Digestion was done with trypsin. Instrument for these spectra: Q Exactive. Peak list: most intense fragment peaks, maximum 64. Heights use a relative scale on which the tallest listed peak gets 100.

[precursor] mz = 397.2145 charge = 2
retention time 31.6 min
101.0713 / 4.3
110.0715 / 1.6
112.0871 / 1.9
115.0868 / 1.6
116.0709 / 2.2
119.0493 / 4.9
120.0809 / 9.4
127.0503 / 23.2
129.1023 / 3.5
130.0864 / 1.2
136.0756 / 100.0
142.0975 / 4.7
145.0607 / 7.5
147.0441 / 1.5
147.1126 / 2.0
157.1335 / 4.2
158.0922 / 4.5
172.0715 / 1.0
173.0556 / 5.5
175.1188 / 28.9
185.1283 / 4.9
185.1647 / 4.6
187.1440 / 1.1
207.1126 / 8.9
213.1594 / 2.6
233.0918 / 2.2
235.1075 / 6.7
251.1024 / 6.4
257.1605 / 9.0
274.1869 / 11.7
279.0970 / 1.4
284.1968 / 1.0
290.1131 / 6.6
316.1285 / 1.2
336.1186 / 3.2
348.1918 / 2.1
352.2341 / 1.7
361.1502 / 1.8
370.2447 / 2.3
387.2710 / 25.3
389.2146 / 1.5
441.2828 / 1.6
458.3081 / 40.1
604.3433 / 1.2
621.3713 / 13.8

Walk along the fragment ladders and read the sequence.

The neutral mass calculated from the precursor m/z 397.2145 and charge 2+ is 792.414 Da.

With water plus a proton (19.018) as the starting point, the y ladder from the C-terminus reads:
y1 175.1188: +156.1010 = R
y2 274.1869: +99.0681 = V
y3 387.2710: +113.0841 = L/I
y4 458.3081: +71.0371 = A
y5 621.3713: +163.0632 = Y
MH+ minus the last y ion: 172.05 = a mass that would fit D + G

b ions read from the N-terminal end; the starting point is a proton (1.007):
b2 173.0556: +172.0483 = a mass that would fit D + G
b3 336.1186: +163.0630 = Y

From these steps alone: [172.0483 Da]YALVR. Each L may be isoleucine.

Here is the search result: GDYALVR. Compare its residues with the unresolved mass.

172.0483 = GD (calculated 172.048)
Calculated mass 792.413 Da; observed 792.414 Da.

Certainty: 0.99
Interpreted peaks:
m/z 136.0756: Y immonium
m/z 458.3081: y4
m/z 175.1188: y1
m/z 387.2710: y3
m/z 621.3713: y5
m/z 274.1869: y2
m/z 257.1605: y2-NH3
m/z 207.1126: int. YA-CO
m/z 145.0607: a2
m/z 235.1075: int. YA
m/z 251.1024: int. DY-CO
m/z 173.0556: b2
m/z 185.1283: int. AL
m/z 185.1647: int. LV-CO
m/z 158.0922: y1-NH3
m/z 157.1335: int. AL-CO
m/z 336.1186: b3
m/z 213.1594: int. LV
m/z 370.2447: y3-NH3
m/z 348.1918: int. YAL
m/z 112.0871: R-NH3 immonium
m/z 441.2828: y4-NH3
m/z 279.0970: int. DY
m/z 604.3433: y5-NH3
m/z 284.1968: int. ALV